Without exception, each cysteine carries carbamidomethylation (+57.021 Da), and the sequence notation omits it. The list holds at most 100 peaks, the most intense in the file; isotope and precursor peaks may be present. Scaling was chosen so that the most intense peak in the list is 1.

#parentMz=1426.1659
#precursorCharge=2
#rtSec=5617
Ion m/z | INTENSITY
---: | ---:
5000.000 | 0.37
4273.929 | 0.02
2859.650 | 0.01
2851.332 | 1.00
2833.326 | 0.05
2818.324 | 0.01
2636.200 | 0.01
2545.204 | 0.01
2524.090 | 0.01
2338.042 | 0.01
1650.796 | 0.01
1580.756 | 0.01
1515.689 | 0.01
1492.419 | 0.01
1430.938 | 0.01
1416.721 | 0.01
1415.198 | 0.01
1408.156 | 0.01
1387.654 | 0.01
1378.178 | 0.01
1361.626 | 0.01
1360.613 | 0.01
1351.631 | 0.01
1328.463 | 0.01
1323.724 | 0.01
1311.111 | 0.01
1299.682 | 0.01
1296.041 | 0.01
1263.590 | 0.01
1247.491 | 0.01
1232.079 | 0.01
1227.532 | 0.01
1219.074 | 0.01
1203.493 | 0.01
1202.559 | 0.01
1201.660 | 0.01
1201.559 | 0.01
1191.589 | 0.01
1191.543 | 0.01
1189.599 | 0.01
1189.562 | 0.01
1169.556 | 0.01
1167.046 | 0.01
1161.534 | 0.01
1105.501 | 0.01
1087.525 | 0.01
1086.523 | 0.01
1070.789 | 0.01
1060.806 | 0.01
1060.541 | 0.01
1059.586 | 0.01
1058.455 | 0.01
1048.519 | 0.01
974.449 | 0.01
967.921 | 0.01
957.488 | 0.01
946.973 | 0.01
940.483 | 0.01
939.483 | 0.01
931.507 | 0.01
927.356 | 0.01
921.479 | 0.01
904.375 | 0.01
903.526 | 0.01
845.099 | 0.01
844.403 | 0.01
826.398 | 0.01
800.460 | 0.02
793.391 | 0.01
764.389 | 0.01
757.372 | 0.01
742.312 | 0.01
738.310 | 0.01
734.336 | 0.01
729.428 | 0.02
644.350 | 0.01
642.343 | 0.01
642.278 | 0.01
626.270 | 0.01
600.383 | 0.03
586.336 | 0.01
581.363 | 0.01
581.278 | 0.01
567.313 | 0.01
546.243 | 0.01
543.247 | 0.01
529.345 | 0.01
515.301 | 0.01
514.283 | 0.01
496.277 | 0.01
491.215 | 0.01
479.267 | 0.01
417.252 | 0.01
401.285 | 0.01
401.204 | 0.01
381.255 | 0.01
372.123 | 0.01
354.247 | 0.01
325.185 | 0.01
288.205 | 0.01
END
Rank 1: LTLADAGDSIEDANFEEEMAEAQLLR
Chance of being right: 90%
PTMs: none
Chemical formula: C120H191N31O47S
Explained intensity: 67%
Bond coverage: 17 of 25
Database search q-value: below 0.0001
Marked peaks: {"288.205": "y2", "401.285": "y3", "529.345": "y4", "600.383": "y5", "729.428": "y6", "800.460": "y7", "931.507": "y8", "1060.541": "y9", "1189.599": "y10", "1650.796": "y14", "1105.501": "y19 2+", "2338.042": "y21", "2524.090": "y23", "514.283": "b5", "642.343": "b7", "757.372": "b8", "844.403": "b9", "957.488": "b10", "1086.523": "b11", "1201.559": "b12", "1360.613": "y25-H2O 2+", "381.255": "b4-H2O", "496.277": "b5-H2O", "567.313": "b6-H2O", "826.398": "b9-H2O", "939.483": "b10-H2O", "1515.689": "b15-H2O", "2851.332": "precursor", "940.483": "b10-H2O 13C", "1087.525": "b11 13C"}

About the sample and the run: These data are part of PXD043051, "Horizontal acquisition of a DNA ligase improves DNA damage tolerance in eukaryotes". Sample: Adineta vaga. Conditions of this sample: material: whole animal soluble protein extract. The sample was digested using trypsin. Tandem mass spectra were obtained on timsTOF Pro.